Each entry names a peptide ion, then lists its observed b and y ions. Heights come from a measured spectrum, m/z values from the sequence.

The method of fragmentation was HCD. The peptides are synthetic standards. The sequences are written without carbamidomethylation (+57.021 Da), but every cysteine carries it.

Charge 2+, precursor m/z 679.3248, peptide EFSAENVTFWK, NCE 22
147.113 40 y1
277.118 35 b2
333.192 94 y2
364.150 8 b3
435.187 2 b4
480.261 65 y3
497.753 3 y8++
541.269 20 y9++
564.230 6 b5
581.308 100 y4
614.803 7 y10++
678.273 3 b6
777.341 15 b7
794.420 72 y6
878.389 9 b8
923.462 66 y7
994.499 29 y8
1025.457 9 b9
1081.531 92 y9
1211.537 3 b10

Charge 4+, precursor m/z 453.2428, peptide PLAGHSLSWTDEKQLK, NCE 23
147.113 11 y1
211.144 18 b2
238.634 28 b5++
258.679 7 y4++
260.197 2 y2
282.150 17 b6++
282.181 3 b3
323.200 100 y5++
338.692 9 b7++
339.203 5 b4
380.714 3 y6++
382.208 5 b8++
388.255 3 y3
431.237 11 y7++
445.570 4 y11+++
475.248 10 b9++
476.262 12 b5
491.256 6 y12+++
510.263 11 y13+++
516.350 6 y4
517.591 5 b14+++
524.277 11 y8++
525.772 5 b10++
533.942 93 y14+++
555.286 5 b15+++
563.294 4 b6
567.793 46 y9++
571.637 86 y15+++
583.285 61 b11++
624.335 17 y10++
645.393 7 y5
667.851 31 y11++
676.378 4 b7
711.854 2 b13++
760.420 10 y6
763.410 6 b8
764.891 2 y13++
800.410 2 y14++
861.468 5 y7

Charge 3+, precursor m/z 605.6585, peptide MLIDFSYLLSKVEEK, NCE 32
147.113 15 y1
245.132 81 b2
276.155 24 y2
358.216 3 b3
360.200 1 y6++
405.198 11 y3
416.742 3 y7++
504.266 17 y4
554.816 13 y9++
598.332 28 y10++
632.361 14 y5
671.866 53 y11++
719.393 64 y6
729.380 89 y12++
785.922 100 y13++
832.477 72 y7
842.464 25 y14++
870.407 1 b7
945.562 52 y8
1108.625 32 y9
1195.657 31 y10
1342.725 9 y11
1457.752 11 y12

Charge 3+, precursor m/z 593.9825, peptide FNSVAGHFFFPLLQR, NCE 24
175.119 2 y1
262.119 36 b2
303.178 2 y2
313.703 32 y5++
349.151 8 b3
357.172 1 b7++
387.237 5 y6++
416.262 8 y3
430.706 1 b8++
448.219 1 b4
504.240 2 b9++
529.346 7 y4
577.775 2 b10++
602.835 7 y9++
626.398 57 y5
631.346 9 y10++
666.864 38 y11++
682.843 1 b12++
713.337 2 b7
716.398 18 y12++
759.914 100 y13++
773.467 13 y6
816.936 28 y14++
860.405 2 b8
920.535 12 y7
1007.473 6 b9
1067.604 7 y8
1154.542 5 b10
1204.663 1 y9
1261.684 1 y10
1332.721 1 y11